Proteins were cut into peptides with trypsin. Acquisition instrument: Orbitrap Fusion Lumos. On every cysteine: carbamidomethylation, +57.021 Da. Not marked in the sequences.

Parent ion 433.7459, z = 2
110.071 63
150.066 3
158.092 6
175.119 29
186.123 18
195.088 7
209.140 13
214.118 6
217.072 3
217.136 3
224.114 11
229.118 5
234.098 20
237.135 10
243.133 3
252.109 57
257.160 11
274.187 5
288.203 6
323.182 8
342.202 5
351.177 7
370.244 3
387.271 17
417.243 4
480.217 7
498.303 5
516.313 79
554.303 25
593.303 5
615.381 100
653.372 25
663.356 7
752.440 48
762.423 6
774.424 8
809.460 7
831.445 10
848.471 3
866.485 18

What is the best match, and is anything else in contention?
GGHVEIVR - very high

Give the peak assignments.
615.381 is y5, 516.313 is y4, 110.071 is imm(H), 252.109 is b3, 752.440 is y6, 175.119 is y1, 234.098 is b3-H2O, 866.485 is precursor, 387.271 is y3, 209.140 is HV-CO internal, 257.160 is y2-NH3, 224.114 is a3, 237.135 is HV internal, 323.182 is a4, 195.088 is GH internal, 809.460 is y7, 351.177 is b4, 480.217 is b5, 158.092 is y1-NH3, 274.187 is y2, 498.303 is y4-H2O, 229.118 is VE internal, 593.303 is b6, 342.202 is VEI internal, 370.244 is y3-NH3, 243.133 is EI internal

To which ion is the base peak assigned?
At m/z 615.381: y5, corresponding to the last 5 residues (VEIVR), charge 1+.

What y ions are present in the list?
y1, y2, y3, y4, y5, y6 and y7.

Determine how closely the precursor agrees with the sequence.
Calc. m/z 433.7458, error +0.3 ppm.